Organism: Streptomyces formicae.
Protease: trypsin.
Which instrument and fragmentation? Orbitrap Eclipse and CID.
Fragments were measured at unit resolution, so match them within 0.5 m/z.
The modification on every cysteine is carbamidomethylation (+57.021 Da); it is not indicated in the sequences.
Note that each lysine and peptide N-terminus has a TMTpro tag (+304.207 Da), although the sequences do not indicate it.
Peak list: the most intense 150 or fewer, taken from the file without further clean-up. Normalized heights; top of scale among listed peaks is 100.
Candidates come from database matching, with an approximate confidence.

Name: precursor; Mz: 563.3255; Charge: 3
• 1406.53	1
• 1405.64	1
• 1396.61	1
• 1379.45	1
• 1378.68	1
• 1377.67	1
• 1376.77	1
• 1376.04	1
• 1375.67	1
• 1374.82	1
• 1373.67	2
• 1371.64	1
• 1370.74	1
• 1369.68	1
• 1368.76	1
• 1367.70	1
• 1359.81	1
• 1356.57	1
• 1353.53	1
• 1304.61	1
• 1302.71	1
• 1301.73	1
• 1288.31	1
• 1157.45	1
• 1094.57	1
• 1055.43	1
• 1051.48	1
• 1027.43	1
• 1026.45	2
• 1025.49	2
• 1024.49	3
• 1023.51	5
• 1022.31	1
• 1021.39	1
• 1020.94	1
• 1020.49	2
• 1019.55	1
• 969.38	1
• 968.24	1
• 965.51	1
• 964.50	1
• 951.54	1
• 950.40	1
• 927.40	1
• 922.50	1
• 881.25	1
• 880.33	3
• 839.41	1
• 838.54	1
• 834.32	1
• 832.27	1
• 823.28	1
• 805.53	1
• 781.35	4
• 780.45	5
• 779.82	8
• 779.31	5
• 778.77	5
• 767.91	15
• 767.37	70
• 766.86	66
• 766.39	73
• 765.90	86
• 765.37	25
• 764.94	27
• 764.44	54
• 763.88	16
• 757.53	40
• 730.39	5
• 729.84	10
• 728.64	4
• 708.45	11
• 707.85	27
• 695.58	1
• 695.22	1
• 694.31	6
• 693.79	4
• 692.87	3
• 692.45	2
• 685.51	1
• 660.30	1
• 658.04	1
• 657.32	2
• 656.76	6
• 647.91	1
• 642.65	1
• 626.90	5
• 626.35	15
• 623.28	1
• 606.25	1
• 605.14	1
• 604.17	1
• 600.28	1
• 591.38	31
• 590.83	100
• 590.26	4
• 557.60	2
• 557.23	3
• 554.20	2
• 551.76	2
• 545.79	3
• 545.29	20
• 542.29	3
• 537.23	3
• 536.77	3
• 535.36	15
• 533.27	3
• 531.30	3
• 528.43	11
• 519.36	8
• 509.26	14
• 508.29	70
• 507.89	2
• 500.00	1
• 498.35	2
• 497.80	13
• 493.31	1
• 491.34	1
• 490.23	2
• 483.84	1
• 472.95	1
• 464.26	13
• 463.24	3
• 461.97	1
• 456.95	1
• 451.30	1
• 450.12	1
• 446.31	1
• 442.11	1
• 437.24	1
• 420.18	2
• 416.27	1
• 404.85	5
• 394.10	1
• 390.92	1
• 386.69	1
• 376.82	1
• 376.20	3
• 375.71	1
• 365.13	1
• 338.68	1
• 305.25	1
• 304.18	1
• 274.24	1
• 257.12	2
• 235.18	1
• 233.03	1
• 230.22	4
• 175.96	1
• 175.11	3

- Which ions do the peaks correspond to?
  175.11 y1+ +R; 508.29 y4+ +AYV; 694.31 y6+ +AD; 880.33 y8+ +GE; 656.76 y9++ +K; 376.20 b1+ +A; 404.85 b2++ +K; 497.80 b4++ +GE; 533.27 b5++ +A; 590.83 b6++ +D; 626.35 b7++ +A; 707.85 b8++ +Y; 757.53 b9++ +V; 257.12 y2-NH3+; 780.45 a2+; 557.60 precursor-H2O+++; 509.26 y4+ isotope; 695.22 y6+ isotope; 881.25 y8+ isotope

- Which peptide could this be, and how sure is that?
  1. AKGEADAYVR, probability 0.99